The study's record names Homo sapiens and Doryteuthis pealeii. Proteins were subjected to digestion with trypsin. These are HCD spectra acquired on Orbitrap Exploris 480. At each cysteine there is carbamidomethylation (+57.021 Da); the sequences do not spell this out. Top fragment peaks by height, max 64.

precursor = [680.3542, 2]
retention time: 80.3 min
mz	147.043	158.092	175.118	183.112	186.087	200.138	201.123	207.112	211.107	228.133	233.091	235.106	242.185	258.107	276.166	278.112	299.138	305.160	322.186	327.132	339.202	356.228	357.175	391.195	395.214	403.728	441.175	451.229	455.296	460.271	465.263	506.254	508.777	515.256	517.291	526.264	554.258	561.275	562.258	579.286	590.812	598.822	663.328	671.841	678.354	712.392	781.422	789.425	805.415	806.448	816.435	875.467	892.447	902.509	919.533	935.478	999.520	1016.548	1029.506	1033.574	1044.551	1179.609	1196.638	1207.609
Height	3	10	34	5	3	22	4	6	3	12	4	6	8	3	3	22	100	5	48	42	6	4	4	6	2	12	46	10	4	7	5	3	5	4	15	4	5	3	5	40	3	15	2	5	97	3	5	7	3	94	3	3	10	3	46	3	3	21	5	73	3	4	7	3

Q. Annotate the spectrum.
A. y1+ +R 175.12, y2+ +F 322.19, y3+ +E 451.23, y4+ +Q 579.29, y5+ +V 678.35, y6+ +K 806.45, y6++ 403.73, y7+ +L 919.53, y7++ 460.27, y8+ +N 1033.57, y8++ 517.29, y9+ +Y 1196.64, y9++ 598.82, b2+ +YY 327.13, b3+ +N 441.18, b4+ +L 554.26, b6+ +KV 781.42, y1-NH3+ 158.09, y2-NH3+ 305.16, y4-H2O+ 561.28, y4-NH3+ 562.26, y6-NH3+ 789.43, y6-NH3++ 395.21, y7-NH3+ 902.51, y8-NH3+ 1016.55, y8-NH3++ 508.78, y9-NH3+ 1179.61, b7-NH3+ 892.45, a2+ 299.14, a4+ 526.26, p-NH3++ 671.84, NL-CO internal 200.14, NL internal 228.13, LK internal 242.19, QE internal 258.11, YN internal 278.11, NLK internal 356.23, VQE internal 357.18, YNL internal 391.20, NLKV internal 455.30

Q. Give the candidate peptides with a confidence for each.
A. {"YYNLKVQEFR": "99%"}

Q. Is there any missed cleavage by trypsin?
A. 1, C-terminal to K5.

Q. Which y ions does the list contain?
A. y1, y2, y3, y4, y5, y6, y7, y8 and y9.

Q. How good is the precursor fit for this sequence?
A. That is an error of -3.3 ppm, since the calculated m/z is 680.3564.